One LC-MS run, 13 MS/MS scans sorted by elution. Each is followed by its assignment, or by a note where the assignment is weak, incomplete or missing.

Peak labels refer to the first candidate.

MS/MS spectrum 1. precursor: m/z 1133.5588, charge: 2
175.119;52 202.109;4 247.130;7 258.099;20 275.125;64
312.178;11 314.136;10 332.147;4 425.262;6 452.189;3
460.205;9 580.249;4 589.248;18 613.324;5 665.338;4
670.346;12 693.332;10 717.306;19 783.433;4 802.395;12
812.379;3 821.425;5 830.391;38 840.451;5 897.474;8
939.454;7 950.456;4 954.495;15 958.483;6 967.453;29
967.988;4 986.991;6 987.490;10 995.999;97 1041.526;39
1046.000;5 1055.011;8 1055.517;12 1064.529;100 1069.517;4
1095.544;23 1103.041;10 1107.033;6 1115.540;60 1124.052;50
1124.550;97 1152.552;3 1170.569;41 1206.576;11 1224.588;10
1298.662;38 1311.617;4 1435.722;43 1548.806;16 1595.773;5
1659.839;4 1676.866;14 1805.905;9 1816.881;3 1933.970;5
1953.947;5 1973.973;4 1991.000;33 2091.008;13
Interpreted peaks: y20++ (1064.529), y19++ (995.999), parent-NH3++ (1124.550), b2 (275.125), y1 (175.119), parent-H2O++ (1124.052), y14 (1435.722), y12 (1170.569), y11 (1041.526), b7 (830.391), y13 (1298.662), y19 (1991.000), b8 (967.453), b9 (1095.544), b6 (717.306), b5 (589.248), y15 (1548.806), y10 (954.495), y16 (1676.866), b20 (2091.008), a7 (802.395), y20-H2O++ (1055.517), y6 (670.346), y2 (312.178), b10-H2O (1206.576), b3-H2O (314.136), y19-NH3++ (987.490), b10 (1224.588), b4 (460.205), y17 (1805.905), y9 (897.474), a2 (247.130), a8 (939.454), y3 (425.262), y19-H2O++ (986.991), y18-H2O++ (958.483), b19 (1953.947), y5 (613.324), y8 (840.451), y18 (1933.970), b15 (1595.773), b20++ (1046.000), b3 (332.147), y7 (783.433), y19-NH3 (1973.973), b11 (1311.617), y16-NH3 (1659.839), y12-H2O (1152.552), int(HGQE) (452.189), b7-H2O (812.379)
Peptide candidates: {"HHGQEQLHKESGGGLGGMLHR via the M+1 peak": 0.99}

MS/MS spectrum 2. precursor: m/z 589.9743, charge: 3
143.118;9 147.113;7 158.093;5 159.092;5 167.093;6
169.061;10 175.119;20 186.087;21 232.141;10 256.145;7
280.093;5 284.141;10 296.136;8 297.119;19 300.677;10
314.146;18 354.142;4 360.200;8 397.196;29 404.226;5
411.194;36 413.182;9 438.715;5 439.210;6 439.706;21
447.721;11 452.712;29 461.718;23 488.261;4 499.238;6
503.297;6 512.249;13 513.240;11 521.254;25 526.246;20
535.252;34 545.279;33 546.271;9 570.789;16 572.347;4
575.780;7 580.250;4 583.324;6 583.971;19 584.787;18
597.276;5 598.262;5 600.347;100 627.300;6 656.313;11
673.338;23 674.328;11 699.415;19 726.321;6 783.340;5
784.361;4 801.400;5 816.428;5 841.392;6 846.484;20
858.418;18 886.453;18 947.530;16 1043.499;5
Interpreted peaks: y5 (600.347), b6++ (411.194), b8++ (535.252), b7-H2O++ (452.712), b7++ (461.718), b8-H2O++ (526.246), y7 (846.484), y1 (175.119), y6 (699.415), parent-H2O+++ (583.971), b9++ (584.787), y8 (947.530), b11-NH3++ (674.328), y5++ (300.677), int(H(cam)T) (296.136), b9-H2O++ (575.780), b5 (627.300), y5-NH3 (583.324), y4 (503.297), y3 (404.226), y1-NH3 (158.093)
Peptide candidates: {"HFRGEH(cam)TFVPVTQR": 0.65, "(cam)-HFRGEHTFVPVTQR": 0.05}

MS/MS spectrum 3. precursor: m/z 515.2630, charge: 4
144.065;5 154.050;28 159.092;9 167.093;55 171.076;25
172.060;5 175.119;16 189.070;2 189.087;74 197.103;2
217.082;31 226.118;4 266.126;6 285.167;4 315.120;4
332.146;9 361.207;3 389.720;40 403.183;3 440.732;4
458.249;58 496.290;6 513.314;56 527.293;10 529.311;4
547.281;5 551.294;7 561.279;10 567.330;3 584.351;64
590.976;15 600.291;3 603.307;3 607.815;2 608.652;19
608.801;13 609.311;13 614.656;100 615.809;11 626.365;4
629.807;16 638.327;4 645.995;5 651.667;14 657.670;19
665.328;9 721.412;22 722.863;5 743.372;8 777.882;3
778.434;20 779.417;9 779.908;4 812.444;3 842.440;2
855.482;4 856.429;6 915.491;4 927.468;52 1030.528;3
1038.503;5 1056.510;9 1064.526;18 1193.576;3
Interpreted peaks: y15+++ (614.656), a2 (189.087), y5 (584.351), y7++ (458.249), y4 (513.314), y6++ (389.720), b2 (217.082), y6 (778.434), y16+++ (657.670), y1 (175.119), y14+++ (590.976), y9++ (608.801), immonium W (159.092), int(HH(cam)) (332.146), b7 (743.372), int(H(cam)A) (266.126), y4-NH3 (496.290), y11++ (722.863), y7 (915.491), int(PQ) (226.118), int(AGR) (285.167), y5-NH3 (567.330), int(HH(cam)A) (403.183), y9-NH3++ (600.291), b8 (842.440)
Peptide candidates: {"SEAGRIEVWDHH(cam)APQLR": 0.55, "SEAGRIEVWDH(cam)HAPQLR": 0.20}

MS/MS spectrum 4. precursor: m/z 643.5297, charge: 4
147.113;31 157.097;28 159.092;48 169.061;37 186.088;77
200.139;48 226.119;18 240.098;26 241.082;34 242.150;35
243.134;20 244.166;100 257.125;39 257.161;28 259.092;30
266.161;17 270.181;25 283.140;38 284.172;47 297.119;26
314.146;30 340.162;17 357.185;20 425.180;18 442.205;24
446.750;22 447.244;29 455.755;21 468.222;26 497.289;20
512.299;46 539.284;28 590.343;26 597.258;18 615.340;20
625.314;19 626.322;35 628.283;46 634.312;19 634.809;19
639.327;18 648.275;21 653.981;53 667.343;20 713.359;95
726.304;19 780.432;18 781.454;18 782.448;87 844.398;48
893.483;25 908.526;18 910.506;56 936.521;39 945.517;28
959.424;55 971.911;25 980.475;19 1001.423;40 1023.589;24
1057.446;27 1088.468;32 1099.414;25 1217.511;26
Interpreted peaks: y6 (713.359), b2 (186.088), y8 (959.424), y7 (844.398), immonium W (159.092), y2 (284.172), b5 (628.283), int(PGQ) (283.140), b2-NH3 (169.061), y5 (626.322), y9 (1088.468), y1 (147.113), b3 (314.146), b3-NH3 (297.119), int(PGQGQ) (468.222), y10 (1217.511), y17++ (971.911), b4 (442.205), y17+++ (648.275), y6++ (357.185), b4-NH3 (425.180), y2-H2O (266.161), int(PGQG) (340.162)
Peptide candidates: {"GQQQWPGQGQEEEEDMSENVHK via the M+1 peak": 0.99}

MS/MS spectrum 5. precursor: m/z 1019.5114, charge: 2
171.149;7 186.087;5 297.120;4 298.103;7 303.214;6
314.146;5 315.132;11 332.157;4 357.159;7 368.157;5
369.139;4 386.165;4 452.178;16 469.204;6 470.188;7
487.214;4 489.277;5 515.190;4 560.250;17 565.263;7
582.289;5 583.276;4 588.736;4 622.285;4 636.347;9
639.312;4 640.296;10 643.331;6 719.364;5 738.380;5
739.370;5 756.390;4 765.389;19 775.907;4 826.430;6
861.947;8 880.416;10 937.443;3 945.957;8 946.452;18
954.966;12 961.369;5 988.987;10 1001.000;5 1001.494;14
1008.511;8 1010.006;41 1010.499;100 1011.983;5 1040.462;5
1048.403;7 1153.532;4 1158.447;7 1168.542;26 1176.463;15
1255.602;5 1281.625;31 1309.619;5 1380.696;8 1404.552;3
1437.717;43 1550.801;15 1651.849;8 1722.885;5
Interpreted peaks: parent-NH3++ (1010.499), y12 (1437.717), parent-H2O++ (1010.006), y10 (1281.625), y9 (1168.542), y6 (765.389), b17++ 13C (946.452), y13 (1550.801), b3 (315.132), y7 (880.416), b7-NH3 (640.296), y5 (636.347), y11 (1380.696), y14 (1651.849), y15++ (861.947), y8 (1008.511), b17++ (945.957), b5-NH3 (470.188), b3-NH3 (298.103), b5-H2O (469.204), y14++ (826.430), y2 (303.214), b8-H2O (738.380), b6-H2O (582.289), y4 (489.277), y12++ (719.364), b12-NH3 (1255.602), b2 (186.087), b4-H2O (368.157), y15 (1722.885), b4-NH3 (369.139), y13++ (775.907), b8 (756.390), b7-H2O (639.312), b3-H2O (297.120), b4 (386.165), b6-NH3 (583.276), b5 (487.214), b17-NH3++ (937.443)
Peptide candidates: {"QGEATLGVIC(cam)KDEFGERK via the M+1 peak": 0.99}

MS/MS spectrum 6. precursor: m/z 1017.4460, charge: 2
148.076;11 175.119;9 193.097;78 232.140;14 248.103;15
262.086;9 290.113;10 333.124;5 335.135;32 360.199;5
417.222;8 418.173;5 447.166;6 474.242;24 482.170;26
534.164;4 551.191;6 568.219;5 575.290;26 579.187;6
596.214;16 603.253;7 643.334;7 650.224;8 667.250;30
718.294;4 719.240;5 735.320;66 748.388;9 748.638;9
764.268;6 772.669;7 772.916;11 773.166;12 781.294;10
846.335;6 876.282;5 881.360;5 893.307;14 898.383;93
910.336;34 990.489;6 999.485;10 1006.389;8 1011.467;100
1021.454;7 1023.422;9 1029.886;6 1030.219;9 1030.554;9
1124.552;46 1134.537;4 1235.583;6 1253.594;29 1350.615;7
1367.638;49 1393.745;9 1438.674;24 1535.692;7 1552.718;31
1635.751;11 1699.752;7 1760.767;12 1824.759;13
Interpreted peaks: y9 (1011.467), y8 (898.383), a1 (193.097), y7 (735.320), y12 (1367.638), y10 (1124.552), b7 (910.336), b2 (335.135), y14 (1552.718), b5 (667.250), y11 (1253.594), y6 (575.290), b3 (482.170), y13 (1438.674), y5 (474.242), b4 (596.214), y2 (232.140), b7-NH3 (893.307), y15-CH4SO (1635.751), b6 (781.294), int(NM(ox)) (262.086), b8 (1023.422), y1 (175.119), y4 (417.222), b5-NH3 (650.224), b8-NH3 (1006.389), y12-NH3 (1350.615), y15 (1699.752), b5-CH4SO (603.253), y14-NH3 (1535.692), int(NM(ox)NA) (447.166), b6-NH3 (764.268), y11-H2O (1235.583), b7-CH4SO (846.335), b4-NH3 (579.187), a4 (568.219), y3 (360.199), y8-NH3 (881.360), b3-CH4SO (418.173), int(M(ox)NA) (333.124), y7-NH3 (718.294)
Peptide candidates: {"(cam)-YNM(ox)NANEILYC(cam)TGGQGR": 0.35}

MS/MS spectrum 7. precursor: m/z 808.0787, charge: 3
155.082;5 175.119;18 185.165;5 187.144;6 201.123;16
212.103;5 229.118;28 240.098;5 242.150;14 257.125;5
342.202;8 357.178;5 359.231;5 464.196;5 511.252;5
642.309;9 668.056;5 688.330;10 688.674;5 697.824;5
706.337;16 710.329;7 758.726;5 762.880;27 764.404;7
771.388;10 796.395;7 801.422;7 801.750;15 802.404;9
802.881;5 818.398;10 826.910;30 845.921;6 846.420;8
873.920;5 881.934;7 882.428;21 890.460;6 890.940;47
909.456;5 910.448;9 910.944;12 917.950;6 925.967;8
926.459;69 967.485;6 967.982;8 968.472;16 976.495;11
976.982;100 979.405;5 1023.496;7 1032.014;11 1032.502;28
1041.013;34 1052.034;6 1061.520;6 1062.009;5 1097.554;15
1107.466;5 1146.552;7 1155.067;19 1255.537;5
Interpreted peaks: y17++ (976.982), y16++ (926.459), y15++ (890.940), y18++ (1041.013), y14++ (826.910), b2 (229.118), y18-NH3++ (1032.502), y13++ (762.880), y15-NH3++ (882.428), y20++ (1155.067), y1 (175.119), a2 (201.123), y17-NH3++ (968.472), y12++ (706.337), y19++ (1097.554), int(LQ) (242.150), y18-H2O++ (1032.014), y14-NH3++ (818.398), parent-NH3+++ (802.404), y11++ (642.309), y17-H2O++ (967.982), b3 (342.202), y15-H2O++ (881.934), y20-NH3++ (1146.552), y9-H2O (1023.496), y16-NH3++ (917.950), int(DLQ) (357.178), y8-NH3 (909.456), int(QQ) (257.125), y12-NH3++ (697.824)
Peptide candidates: {"IDLQTAQQLQNQDDN(-nh3)RGNIVR": 0.30, "IDLQTAQQLQNQDDNRGN(-nh3)IVR": 0.30}

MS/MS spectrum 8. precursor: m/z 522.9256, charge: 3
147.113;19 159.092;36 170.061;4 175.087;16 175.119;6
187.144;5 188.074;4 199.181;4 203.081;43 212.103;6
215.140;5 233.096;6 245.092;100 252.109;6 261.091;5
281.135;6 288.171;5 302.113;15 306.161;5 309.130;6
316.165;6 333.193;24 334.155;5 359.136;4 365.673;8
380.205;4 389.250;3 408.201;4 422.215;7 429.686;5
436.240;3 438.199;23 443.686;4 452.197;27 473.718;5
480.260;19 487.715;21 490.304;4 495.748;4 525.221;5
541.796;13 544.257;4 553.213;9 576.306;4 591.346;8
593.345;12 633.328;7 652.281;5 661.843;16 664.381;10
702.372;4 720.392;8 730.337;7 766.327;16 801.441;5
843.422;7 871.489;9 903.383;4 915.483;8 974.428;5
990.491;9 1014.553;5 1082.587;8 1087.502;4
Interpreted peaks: b2 (245.092), immonium W (159.092), b9++ (452.197), y2 (333.193), b10++ (487.715), y1 (147.113), y3 (480.260), b8 (766.327), y12++ (661.843), b3 (302.113), y4 (593.345), y5 (664.381), b6 (553.213), y7 (915.483), y11++ (633.328), int(VNHA) (422.215), y2-NH3 (316.165), int(GGGH) (309.130), int(NH) (252.109), int(FW-CO) (306.161), y8 (1014.553), b7 (652.281), b10 (974.428), int(FW) (334.155), y6 (801.441), a6 (525.221), y9++ (576.306), b11++ (544.257), b9 (903.383), int(GHVN) (408.201), b9-NH3++ (443.686), b4 (359.136), b11 (1087.502)
Peptide candidates: {"FN(-nh3)GGGHVNHAIFWK": 0.75}

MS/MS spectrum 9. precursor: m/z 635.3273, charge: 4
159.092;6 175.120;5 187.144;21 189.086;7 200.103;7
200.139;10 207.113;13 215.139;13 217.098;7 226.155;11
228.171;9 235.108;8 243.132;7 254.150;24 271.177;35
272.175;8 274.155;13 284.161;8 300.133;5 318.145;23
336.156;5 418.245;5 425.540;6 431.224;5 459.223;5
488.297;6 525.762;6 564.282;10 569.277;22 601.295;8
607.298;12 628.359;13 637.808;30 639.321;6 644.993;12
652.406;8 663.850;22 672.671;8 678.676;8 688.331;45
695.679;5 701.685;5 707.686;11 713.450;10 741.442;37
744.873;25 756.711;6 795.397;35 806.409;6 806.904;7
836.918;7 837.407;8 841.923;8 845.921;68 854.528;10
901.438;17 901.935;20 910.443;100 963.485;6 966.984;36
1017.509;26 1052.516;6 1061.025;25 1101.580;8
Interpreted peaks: y16++ (910.443), y15++ (845.921), y12++ (688.331), y17++ (966.984), y14++ (795.397), b2 (271.177), y11++ (637.808), y18++ (1017.509), y19++ (1061.025), b2-NH3 (254.150), int(FST-H2O) (318.145), y10++ (569.277), int(TI-CO) (187.144), y16-NH3++ (901.935), y16-H2O++ (901.438), int(TI) (215.139), int(FS-CO) (207.113), y17+++ (644.993), y16+++ (607.298), y19+++ (707.686), y15+++ (564.282), y15-NH3++ (837.407), y18+++ (678.676), int(FS) (235.108), y2 (272.175), int(FS-H2O) (217.098), int(IE) (243.132), int(ST) (189.086), y9++ (525.762), y8 (963.485), y19-NH3++ (1052.516), y20+++ (756.711), y11+++ (425.540), b3 (418.245), y12+++ (459.223), y1 (175.120), int(FST) (336.156)
Peptide candidates: {"(carb)-VKFSTIETTLTHSSPMSYGRPR": 0.70}

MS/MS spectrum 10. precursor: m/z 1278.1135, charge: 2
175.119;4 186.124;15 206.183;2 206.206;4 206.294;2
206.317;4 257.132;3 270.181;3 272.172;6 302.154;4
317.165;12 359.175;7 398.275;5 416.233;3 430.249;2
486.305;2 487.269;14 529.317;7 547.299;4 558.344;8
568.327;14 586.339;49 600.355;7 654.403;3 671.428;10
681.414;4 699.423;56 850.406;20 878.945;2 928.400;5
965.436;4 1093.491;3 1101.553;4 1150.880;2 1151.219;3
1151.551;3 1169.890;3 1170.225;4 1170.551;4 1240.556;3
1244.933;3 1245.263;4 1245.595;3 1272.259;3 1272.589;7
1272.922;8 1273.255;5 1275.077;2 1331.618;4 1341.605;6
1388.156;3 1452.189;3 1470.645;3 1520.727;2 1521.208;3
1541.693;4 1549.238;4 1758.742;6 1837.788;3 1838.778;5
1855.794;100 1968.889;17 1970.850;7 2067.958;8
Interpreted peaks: y16 (1855.794), b7 (699.423), b6 (586.339), y7 (850.406), y17 (1968.889), int(GK) (186.124), b5 (487.269), b6-H2O (568.327), int(MGK) (317.165), a7 (671.428), y18 (2067.958), a6 (558.344), b4 (359.175), y2 (272.172), y11 (1341.605), y15 (1758.742), y16++ (928.400), int(GKVI) (398.275), y16-NH3 (1838.778), y4 (547.299), y13 (1541.693), b3 (302.154), y1 (175.119), b7-H2O (681.414), y8 (965.436), y10 (1240.556), y9 (1093.491), int(MGKV) (416.233), y12 (1470.645), y16-H2O (1837.788), int(LMGK) (430.249)
Peptide candidates: {"GLMGKVIPGC(cam)AETFQDSSEFQPR via the M+1 peak": 0.99}

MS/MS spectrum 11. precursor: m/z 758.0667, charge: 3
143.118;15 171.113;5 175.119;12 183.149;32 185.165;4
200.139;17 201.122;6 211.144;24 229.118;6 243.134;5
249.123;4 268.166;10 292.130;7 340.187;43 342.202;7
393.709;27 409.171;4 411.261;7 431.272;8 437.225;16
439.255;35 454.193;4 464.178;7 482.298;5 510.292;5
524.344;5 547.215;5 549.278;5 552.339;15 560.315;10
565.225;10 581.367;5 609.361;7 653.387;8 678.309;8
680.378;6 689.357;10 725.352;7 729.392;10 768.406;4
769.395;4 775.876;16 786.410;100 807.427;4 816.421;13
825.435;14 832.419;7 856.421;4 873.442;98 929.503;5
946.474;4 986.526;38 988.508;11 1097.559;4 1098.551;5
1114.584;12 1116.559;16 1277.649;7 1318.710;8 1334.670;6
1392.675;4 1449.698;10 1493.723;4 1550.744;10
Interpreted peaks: nothing assigned
Peptide candidates: no confident match

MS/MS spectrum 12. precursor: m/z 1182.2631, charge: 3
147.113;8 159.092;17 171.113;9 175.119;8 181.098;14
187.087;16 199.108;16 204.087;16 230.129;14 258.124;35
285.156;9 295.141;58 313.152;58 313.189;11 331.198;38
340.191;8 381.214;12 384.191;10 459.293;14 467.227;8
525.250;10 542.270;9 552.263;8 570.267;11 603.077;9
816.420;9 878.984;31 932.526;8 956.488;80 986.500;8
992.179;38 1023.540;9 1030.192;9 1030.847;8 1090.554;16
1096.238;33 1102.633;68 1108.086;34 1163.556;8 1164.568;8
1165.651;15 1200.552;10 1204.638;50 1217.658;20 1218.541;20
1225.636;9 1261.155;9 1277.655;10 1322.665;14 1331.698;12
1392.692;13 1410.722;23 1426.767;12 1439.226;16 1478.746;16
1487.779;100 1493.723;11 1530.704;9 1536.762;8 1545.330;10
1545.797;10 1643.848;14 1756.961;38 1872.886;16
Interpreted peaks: y11 (1102.633), int(PTN-H2O) (295.141), int(PTN) (313.152), y3 (331.198), y17 (1756.961), b2 (258.124), y17++ (878.984), y27++ (1410.722), y12 (1217.658), immonium W (159.092), int(PT) (199.108), y29-H2O++ (1478.746), y28++ (1439.226), y4 (459.293), int(PT-H2O) (181.098), y32++ (1643.848), a2 (230.129), y13 (1331.698), y14-H2O (1426.767), y3-H2O (313.189), b5 (570.267), y24++ (1261.155), a5 (542.270), int(GI) (171.113), y23++ (1225.636), y9 (932.526), int(PTNPG) (467.227), y1 (147.113), b5-H2O (552.263)
Peptide candidates: {"AWPTNPGPTTATMTC(cam)TVPSKLNN(deam)GITGAMLKPSK via the M+1 peak": 0.90}

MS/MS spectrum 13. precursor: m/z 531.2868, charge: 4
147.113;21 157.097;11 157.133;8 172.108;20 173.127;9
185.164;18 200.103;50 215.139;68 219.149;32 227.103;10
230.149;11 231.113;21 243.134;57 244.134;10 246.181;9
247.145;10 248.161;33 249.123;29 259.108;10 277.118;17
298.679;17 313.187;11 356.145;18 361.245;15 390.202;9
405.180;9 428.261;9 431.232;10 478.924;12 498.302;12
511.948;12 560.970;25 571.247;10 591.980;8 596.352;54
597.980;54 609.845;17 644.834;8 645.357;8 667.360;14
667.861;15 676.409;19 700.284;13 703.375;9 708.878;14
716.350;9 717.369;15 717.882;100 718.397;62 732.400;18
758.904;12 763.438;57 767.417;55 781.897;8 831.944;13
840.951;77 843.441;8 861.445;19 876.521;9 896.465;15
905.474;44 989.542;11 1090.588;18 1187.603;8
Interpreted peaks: y12++ (717.882), y14++ (840.951), int(IT) (215.139), int(IE) (243.134), y13++ (767.417), b2 (200.103), y15++ (905.474), y2 (248.161), int(FV-CO) (219.149), int(EF-CO) (249.123), y14+++ (560.970), y1 (147.113), a2 (172.108), y7 (861.445), y9 (1090.588), y6 (732.400), int(EF) (277.118), y10++ (609.845), y11++ 13C (667.861), y15-H2O++ (896.465), y3 (361.245), y12-H2O++ (708.878), y11++ (667.360), y14-H2O++ (831.944), y13+++ (511.948), y12+++ (478.924), y13-NH3++ (758.904), y4 (498.302), y2-H2O (230.149), y8 (989.542), b3 (313.187), int(FV) (247.145), int(EF-H2O) (259.108), int(IEF) (390.202), y7-H2O (843.441)
Peptide candidates: {"(carb)-GVIEFVTDKTKESFHITK": 0.65}

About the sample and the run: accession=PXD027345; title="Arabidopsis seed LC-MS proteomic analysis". Taxon: Arabidopsis thaliana. The study follows total protein levels in Arabidopsis seeds at five physiological stages of germination: dry seed and 6, 26, 48 and 72 hours after imbibition, each in three biological replicates. The proteome was compared with total and polysome-associated mRNA from the same extracts to test whether changes in polysome association precede changes in protein abundance. Proteins were cut into peptides with trypsin. Measured on Q Exactive HF (HCD).